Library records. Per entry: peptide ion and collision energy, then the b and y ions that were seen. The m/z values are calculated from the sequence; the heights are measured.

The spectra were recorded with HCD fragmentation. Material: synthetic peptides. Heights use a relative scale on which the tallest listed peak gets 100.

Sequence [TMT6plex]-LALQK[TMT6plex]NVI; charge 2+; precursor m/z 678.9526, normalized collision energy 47
```
231.170[14] = y2
343.254[85] = b1
414.291[100] = b2
472.311[6] = y6^2
506.850[9] = b5^2
527.375[50] = b3
563.871[12] = b6^2
655.434[28] = b4
702.471[12] = y4
830.530[8] = y5
943.614[5] = y6
1014.651[5] = y7
```

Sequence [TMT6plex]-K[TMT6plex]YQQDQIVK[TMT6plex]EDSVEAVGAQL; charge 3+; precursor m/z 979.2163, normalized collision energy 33
```
132.102[9] = y1
260.160[46] = y2
331.198[9] = y3
375.749[6] = b2^2
388.219[9] = y4
439.779[11] = b3^2
487.287[9] = y5
503.808[11] = b4^2
558.325[6] = y6
561.321[100] = b5^2
587.428[20] = b1
625.351[51] = b6^2
681.893[37] = b7^2
731.427[26] = b8^2
787.435[9] = y13^2
910.056[29] = b9^2
974.577[20] = b10^2
1006.609[6] = b4
1032.091[69] = b11^2
1075.607[29] = b12^2
1121.635[26] = b5
1125.141[34] = b13^2
1189.662[91] = b14^2
1225.181[89] = b15^2
1249.694[6] = b6
1274.715[46] = b16^2
1303.226[37] = b17^2
1338.744[26] = b18^2
1362.778[6] = b7
1461.847[6] = b8
```

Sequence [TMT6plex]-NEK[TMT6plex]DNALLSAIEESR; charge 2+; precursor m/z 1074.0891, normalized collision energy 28
```
175.119[32] = y1
262.151[73] = y2
344.213[13] = b1
391.194[39] = y3
473.256[22] = b2
520.236[17] = y4
622.356[8] = b7^2
633.320[8] = y5
678.898[8] = b8^2
704.357[8] = y6
722.414[8] = b9^2
757.933[20] = b10^2
791.389[20] = y7
814.475[14] = b11^2
830.514[14] = b3
837.965[29] = y13^2
878.996[10] = b12^2
902.486[13] = y14^2
904.473[11] = y8
943.517[10] = b13^2
945.541[100] = b4
987.033[11] = b14^2
1017.557[10] = y9
1059.583[18] = b5
1088.595[8] = y10
1130.621[9] = b6
1202.638[53] = y11
1243.705[8] = b7
1317.664[6] = y12
1356.789[5] = b8
```

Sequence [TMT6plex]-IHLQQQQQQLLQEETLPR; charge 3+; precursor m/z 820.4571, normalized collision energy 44
```
175.119[14] = y1
240.660[11] = b2^2
272.172[23] = y2
297.202[3] = b3^2
343.254[51] = b1
361.232[20] = b4^2
385.256[6] = y3
425.261[14] = b5^2
480.313[100] = b2
486.303[13] = y4
489.290[7] = b6^2
553.319[4] = b7^2
593.397[38] = b3
615.346[10] = y5
617.349[2] = b8^2
721.456[25] = b4
744.389[7] = y6
849.514[11] = b5
872.447[11] = y7
977.573[7] = b6
985.531[14] = y8
1098.615[9] = y9
1105.632[3] = b7
1226.674[4] = y10
1354.733[4] = y11
1482.791[2] = y12
```

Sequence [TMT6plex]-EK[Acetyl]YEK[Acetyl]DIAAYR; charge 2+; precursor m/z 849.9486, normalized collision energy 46
```
175.119[100] = y1
338.182[17] = y2
359.213[74] = b1
409.219[12] = y3
480.257[19] = y4
529.318[79] = b2
593.341[46] = y5
692.382[28] = b3
708.367[3] = y6
821.424[21] = b4
878.473[3] = y7
991.530[5] = b5
1007.516[1] = y8
1106.557[22] = b6
1170.579[1] = y9
1340.684[2] = y10
```